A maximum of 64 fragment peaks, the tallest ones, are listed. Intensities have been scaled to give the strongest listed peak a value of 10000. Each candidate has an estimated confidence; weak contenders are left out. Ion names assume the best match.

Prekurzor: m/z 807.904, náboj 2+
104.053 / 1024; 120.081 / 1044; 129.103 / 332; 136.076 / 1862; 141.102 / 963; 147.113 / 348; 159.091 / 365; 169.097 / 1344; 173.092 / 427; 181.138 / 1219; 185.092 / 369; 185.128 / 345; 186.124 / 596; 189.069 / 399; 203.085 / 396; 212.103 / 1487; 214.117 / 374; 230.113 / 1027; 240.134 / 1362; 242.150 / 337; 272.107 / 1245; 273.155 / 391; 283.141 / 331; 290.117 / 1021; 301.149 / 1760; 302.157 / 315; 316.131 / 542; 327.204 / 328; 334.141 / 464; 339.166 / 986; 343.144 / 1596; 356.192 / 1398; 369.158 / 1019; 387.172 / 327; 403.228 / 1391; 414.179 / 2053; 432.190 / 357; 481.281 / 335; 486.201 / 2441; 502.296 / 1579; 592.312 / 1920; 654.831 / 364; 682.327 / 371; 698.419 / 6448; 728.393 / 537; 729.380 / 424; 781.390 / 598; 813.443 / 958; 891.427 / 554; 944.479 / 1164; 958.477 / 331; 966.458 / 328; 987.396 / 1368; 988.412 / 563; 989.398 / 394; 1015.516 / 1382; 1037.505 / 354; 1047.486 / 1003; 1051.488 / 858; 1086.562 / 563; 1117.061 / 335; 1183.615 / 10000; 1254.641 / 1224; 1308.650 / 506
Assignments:
104.053 imm. M
129.103 y1-H2O
141.102 internal AP-CO
147.113 y1
169.097 internal AP
173.092 internal TA
189.069 b2
203.085 internal AM
212.103 internal GTA-H2O
230.113 internal GTA
240.134 internal AAP
272.107 b3-H2O
290.117 b3
301.149 internal GTAA
343.144 b4-H2O
356.192 internal VGQA
403.228 y4
414.179 b5-H2O
432.190 b5
486.201 internal PAAMD
502.296 y5
592.312 y12 2+
654.831 y14-NH3 2+
698.419 y7
813.443 y8
944.479 y9
1015.516 y10
1086.562 y11
1183.615 y12
1254.641 y13
1308.650 y14-NH3
Proposed sequence: MGTAAPAAMDPVVGQAK (confidence 99%)
Modifications: none; Chemical formula: C68H115N19O22S2; Theoretical neutral mass: 1613.7905 Da; Bonds covered: 12 of 16; Precursor neutral mass: 1613.793 Da; Order taken from the database: M1-G2, P11-V12, G14-A16

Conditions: The sample analysed here came from Homo sapiens. Sample conditions: material: cultured cells; method: SILAC triplex (light, medium, heavy), Q Exactive HCD DDA; mixed cell types: embryonic stem cells, embryonic stem cell-derived MSC, bone marrow-derived MSC; extract: nuclear protein fraction; fraction: 5. The method of fragmentation was HCD.